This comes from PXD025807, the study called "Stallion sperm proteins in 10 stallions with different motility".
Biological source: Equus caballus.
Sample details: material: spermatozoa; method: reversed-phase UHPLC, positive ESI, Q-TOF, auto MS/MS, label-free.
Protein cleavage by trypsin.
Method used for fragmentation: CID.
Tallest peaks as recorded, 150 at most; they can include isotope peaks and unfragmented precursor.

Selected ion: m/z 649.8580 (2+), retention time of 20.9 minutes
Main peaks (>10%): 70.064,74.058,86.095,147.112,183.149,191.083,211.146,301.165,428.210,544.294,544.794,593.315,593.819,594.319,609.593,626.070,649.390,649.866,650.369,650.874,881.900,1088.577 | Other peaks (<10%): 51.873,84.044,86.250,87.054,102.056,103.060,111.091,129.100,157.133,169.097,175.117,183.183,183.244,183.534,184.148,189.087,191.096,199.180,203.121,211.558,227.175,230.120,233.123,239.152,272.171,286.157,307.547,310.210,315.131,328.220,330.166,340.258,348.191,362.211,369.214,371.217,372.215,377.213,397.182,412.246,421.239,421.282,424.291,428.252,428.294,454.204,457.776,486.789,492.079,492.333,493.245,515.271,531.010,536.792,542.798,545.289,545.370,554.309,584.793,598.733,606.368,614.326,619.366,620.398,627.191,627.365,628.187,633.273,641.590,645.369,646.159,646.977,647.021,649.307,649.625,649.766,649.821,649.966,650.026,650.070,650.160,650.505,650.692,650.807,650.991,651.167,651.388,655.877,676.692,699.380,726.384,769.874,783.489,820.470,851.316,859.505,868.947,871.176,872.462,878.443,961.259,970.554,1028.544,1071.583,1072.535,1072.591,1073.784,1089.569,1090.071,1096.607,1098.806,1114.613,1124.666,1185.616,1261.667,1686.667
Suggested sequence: LPPLANLSMSQK, 95%
Formula: C57H99N15O17S | Mass error: -3.8 ppm | Matched intensity: 41% | Residues whose order the peaks leave open: P3-L4, A5-N6, L7-S8, S10-Q11
Peaks accounted for: P immonium 70.064, Q-NH3 immonium 84.044, L/I immonium 86.095, N immonium 87.054, y1 147.112, a2 183.149, b2 211.146, y3 362.211, b4 421.282, y4 493.245, y10++ 544.794, y11++ 593.315, y11++ iso1 593.819, y11++ iso2 594.319, b6 606.368, prec++ 649.866, y8 878.443, y10 1088.577, y11 1185.616